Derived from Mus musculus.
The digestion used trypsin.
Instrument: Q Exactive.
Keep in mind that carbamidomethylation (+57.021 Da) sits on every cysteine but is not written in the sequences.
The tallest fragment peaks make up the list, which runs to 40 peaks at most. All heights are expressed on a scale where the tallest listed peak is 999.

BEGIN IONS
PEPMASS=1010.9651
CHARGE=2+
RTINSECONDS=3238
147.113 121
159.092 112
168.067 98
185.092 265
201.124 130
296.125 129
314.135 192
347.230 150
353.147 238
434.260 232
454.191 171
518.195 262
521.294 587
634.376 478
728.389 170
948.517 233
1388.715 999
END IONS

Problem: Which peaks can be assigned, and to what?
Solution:
ion	m/z
y1	147.113
immonium W	159.092
a2	185.092
internal LS	201.124
b3-18	296.125
b3	314.135
y3	347.230
b4-18	353.147
y4	434.260
b5-64	454.191
b5	518.195
y5	521.294
y6	634.376
y8	948.517
y12	1388.715

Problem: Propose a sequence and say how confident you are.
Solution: DPTGM(+15.99)DPDDIWQLSSSLK
Posterior probability: 99%

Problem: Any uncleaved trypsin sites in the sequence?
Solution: Zero missed sites.

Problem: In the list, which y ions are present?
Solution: y1, y3, y4, y5, y6, y8 and y12.